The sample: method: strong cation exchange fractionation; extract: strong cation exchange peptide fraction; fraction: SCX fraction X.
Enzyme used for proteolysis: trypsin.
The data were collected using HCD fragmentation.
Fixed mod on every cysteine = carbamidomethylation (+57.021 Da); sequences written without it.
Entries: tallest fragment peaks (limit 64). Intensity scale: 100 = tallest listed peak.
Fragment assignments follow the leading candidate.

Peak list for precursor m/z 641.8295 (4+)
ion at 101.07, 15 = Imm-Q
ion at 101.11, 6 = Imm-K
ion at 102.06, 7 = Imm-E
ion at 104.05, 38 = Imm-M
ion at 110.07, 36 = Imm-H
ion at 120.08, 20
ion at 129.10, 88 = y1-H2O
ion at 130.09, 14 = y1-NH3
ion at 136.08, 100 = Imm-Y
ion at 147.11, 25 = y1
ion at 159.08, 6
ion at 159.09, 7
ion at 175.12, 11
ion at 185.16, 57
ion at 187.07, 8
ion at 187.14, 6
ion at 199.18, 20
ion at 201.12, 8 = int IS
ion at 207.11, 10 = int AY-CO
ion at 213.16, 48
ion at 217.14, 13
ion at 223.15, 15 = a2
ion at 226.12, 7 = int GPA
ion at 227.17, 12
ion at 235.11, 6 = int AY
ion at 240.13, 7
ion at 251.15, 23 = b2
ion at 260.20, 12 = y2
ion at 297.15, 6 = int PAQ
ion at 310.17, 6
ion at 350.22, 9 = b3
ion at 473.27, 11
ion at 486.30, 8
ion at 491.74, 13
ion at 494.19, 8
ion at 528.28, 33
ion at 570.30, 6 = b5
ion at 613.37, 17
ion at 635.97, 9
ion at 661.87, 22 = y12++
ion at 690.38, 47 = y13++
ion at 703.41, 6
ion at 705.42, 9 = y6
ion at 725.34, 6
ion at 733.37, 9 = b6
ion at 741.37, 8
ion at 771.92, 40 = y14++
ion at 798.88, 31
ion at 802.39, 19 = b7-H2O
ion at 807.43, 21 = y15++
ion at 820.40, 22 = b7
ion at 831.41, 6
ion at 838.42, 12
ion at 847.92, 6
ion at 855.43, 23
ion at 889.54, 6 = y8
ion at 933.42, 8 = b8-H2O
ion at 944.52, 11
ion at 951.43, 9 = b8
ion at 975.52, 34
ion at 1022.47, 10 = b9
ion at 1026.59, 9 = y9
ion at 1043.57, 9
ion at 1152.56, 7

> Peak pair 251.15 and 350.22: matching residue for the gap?
They sit 99.07 apart, and that matches valine (V) (residue mass 99.07).

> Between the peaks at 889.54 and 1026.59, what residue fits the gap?
A gap of 137.05 fits histidine (H), residue mass 137.06.

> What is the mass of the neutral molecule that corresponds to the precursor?
A neutral mass of 2563.289 Da follows from (m/z − 1.00728) × 4.

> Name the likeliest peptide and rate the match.
  IHVYGYSMAYGPAQHAISTEKIK (prob. 99%)

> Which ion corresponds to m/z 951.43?
The ion at m/z 951.43 is b8, corresponding to the first 8 residues (IHVYGYSM), charge 1+.